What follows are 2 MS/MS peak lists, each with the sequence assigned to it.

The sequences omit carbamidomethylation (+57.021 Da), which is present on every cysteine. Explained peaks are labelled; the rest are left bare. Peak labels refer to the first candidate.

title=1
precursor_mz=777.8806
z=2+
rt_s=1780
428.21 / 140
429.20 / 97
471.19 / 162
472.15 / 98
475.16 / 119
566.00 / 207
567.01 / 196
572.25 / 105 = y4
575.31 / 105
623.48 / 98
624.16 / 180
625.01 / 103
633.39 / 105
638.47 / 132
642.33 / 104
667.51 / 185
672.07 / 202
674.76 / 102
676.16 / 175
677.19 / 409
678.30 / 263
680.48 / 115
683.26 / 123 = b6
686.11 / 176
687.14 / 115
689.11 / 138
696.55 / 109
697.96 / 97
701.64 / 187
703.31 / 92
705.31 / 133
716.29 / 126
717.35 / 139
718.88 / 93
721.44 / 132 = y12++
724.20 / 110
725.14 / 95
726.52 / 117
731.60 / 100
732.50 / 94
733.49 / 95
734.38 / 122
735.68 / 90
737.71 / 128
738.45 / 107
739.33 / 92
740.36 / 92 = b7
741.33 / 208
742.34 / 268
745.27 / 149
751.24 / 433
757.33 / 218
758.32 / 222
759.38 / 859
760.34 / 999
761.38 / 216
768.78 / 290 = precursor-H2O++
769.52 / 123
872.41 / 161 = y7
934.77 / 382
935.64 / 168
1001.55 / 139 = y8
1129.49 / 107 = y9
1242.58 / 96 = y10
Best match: LAQLQEGQDFYSR - 0.90

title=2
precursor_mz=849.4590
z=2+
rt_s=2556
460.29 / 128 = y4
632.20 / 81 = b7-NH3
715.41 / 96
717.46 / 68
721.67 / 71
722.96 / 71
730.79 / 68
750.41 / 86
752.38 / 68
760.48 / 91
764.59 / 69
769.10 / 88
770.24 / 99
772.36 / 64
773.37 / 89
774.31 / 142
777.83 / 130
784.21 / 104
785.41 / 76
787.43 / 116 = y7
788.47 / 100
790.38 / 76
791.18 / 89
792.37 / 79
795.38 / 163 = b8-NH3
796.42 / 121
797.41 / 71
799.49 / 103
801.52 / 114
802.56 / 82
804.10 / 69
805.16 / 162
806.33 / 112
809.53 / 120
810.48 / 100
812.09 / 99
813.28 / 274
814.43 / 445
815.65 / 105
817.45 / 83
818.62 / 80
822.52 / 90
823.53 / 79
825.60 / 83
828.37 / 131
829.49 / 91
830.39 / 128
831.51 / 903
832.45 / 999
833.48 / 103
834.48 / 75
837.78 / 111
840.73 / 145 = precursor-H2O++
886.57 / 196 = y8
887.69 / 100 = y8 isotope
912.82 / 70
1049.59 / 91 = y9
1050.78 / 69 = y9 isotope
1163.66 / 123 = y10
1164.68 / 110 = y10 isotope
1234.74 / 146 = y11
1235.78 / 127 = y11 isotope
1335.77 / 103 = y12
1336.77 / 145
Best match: YGAATANYVEVVSLLK - 0.90

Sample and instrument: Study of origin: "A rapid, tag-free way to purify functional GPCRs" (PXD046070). Organism of origin: Chlorocebus aethiops. A tag-free affinity method uses the G-protein alpha C-terminal peptide coupled to a resin to purify active GPCRs such as rhodopsin and the beta2 adrenergic receptor. Purified beta2AR-1D4 fractions were run on a gel, and two gel bands (the receptor band and a 75 kDa band) were excised and identified by mass spectrometry. Sample conditions: material: affinity-purified beta2 adrenergic receptor fractions, gel band; treatment: Galpha C-terminal peptide affinity purification; fraction: upper gel band (75 kDa, fractions 6-8). Proteins were subjected to digestion with trypsin. Data were collected with CID fragmentation on Orbitrap Fusion. Low-resolution MS/MS; allow 0.5 m/z on fragment masses.